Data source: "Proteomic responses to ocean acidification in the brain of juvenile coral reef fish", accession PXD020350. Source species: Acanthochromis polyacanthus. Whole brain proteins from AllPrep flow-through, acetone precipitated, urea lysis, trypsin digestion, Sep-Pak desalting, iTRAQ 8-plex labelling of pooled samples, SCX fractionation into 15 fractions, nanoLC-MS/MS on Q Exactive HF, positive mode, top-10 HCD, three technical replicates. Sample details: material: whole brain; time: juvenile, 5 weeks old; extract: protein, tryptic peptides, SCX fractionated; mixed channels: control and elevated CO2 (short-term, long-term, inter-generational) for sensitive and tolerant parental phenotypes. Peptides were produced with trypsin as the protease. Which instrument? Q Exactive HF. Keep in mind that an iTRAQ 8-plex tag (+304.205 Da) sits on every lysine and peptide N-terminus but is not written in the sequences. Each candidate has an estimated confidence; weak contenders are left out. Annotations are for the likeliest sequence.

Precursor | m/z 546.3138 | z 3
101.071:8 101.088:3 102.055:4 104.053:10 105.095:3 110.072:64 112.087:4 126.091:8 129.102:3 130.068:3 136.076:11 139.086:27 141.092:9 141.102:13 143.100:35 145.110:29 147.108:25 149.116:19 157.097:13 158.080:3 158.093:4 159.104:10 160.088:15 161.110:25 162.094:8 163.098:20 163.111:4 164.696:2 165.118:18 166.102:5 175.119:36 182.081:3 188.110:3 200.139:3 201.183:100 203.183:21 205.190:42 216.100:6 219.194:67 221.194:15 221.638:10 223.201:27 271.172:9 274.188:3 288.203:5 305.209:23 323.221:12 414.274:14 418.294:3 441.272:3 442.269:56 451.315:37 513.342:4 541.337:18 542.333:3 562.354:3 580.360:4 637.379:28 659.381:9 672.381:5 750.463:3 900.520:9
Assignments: 102.055 -> imm(E); 104.053 -> imm(M); 110.072 -> imm(H); 221.638 -> b1++; 271.172 -> b2++; 305.209 -> whole tag; 414.274 -> a1; 442.269 -> b1; 451.315 -> y1; 513.342 -> a2; 541.337 -> b2; 580.360 -> y2; 637.379 -> y3; 672.381 -> b3; 750.463 -> y4
Possible sequences:
#1 HVMTNLGEK (very strong)
Chemical formula: C57[13C]14H121N19[15N]2O20S; Precursor error: -2.0 ppm; Bond coverage: 7 of 8; Protein match: Calmodulin 1 (A0A3Q1G802); Residues: 108-116; Observed mass: 1635.920 Da; Order taken from the database: T4-N5